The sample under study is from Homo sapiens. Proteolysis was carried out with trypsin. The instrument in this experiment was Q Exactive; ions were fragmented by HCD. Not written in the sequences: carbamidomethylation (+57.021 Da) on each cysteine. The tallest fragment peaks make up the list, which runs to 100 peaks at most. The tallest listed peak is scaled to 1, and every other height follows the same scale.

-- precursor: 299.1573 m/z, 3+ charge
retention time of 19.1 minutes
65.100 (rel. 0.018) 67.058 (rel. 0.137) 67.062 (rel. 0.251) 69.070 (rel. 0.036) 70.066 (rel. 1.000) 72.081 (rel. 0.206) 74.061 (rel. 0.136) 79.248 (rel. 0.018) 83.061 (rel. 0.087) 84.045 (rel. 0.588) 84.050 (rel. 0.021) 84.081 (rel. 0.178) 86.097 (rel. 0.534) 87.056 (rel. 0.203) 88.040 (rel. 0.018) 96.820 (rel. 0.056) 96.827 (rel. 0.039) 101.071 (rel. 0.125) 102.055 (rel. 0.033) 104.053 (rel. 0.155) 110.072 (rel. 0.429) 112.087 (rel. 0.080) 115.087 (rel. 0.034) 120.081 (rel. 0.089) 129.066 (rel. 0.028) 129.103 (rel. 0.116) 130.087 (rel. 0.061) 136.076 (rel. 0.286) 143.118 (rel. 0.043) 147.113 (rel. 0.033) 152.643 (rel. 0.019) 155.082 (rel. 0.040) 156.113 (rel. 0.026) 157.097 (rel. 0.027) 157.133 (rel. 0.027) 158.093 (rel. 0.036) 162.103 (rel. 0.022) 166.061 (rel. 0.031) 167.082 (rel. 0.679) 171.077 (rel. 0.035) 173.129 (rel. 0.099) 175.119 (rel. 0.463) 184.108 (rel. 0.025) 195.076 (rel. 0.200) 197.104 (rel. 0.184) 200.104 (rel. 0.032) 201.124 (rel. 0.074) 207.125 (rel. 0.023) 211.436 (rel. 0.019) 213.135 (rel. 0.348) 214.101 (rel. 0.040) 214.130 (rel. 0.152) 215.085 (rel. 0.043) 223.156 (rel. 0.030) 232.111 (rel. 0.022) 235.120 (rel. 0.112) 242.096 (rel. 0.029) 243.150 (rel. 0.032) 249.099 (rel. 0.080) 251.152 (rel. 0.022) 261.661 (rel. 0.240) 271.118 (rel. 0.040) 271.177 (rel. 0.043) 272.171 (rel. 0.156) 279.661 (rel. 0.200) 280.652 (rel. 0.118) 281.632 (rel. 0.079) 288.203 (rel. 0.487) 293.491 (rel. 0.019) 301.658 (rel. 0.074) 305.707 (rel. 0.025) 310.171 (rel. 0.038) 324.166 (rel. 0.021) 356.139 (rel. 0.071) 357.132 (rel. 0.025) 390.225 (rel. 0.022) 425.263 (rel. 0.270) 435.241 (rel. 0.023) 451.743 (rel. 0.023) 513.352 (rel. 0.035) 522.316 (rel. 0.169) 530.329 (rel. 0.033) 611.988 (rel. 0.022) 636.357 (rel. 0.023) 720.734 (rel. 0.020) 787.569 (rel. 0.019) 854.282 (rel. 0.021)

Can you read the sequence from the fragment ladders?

The 3+ precursor at m/z 299.1573 corresponds to a neutral mass of 894.450 Da.

y series | from C-terminus | start H2O + H+ (19.018):
y1 175.119: +156.101 = R
y2 288.203: +113.084 = L/I
y3 425.263: +137.060 = H
y4 522.316: +97.053 = P
y5 636.357: +114.041 = N
Difference between MH+ and the last y ion: 259.10 = a gap that may be C(+57.02) + V, or M + Q (this step gives no order)

Together the steps give [259.10]NPHLR, with each open stretch written as its mass. Leu and Ile weigh the same, so both are written L.

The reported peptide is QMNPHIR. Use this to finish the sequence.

259.10 Da is QM, whose residues add up to 259.099.
Its calculated mass is 894.449 Da, and the precursor gives 894.450.

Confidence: 0.99
Peaks accounted for: [(70.066, "imm P"), (84.045, "imm Q-NH3"), (86.097, "imm L/I"), (87.056, "imm N"), (101.071, "a1"), (104.053, "imm M"), (110.072, "imm H"), (112.087, "imm R-NH3"), (158.093, "y1-NH3"), (175.119, "y1"), (207.125, "PH-CO internal"), (213.135, "y3^2"), (223.156, "HI-CO internal"), (232.111, "a2"), (235.120, "PH internal"), (242.096, "b2-H2O"), (251.152, "HI internal"), (261.661, "y4^2"), (271.177, "y2-NH3"), (288.203, "y2"), (310.171, "y5-NH3^2"), (356.139, "b3-H2O"), (425.263, "y3"), (522.316, "y4"), (636.357, "y5")]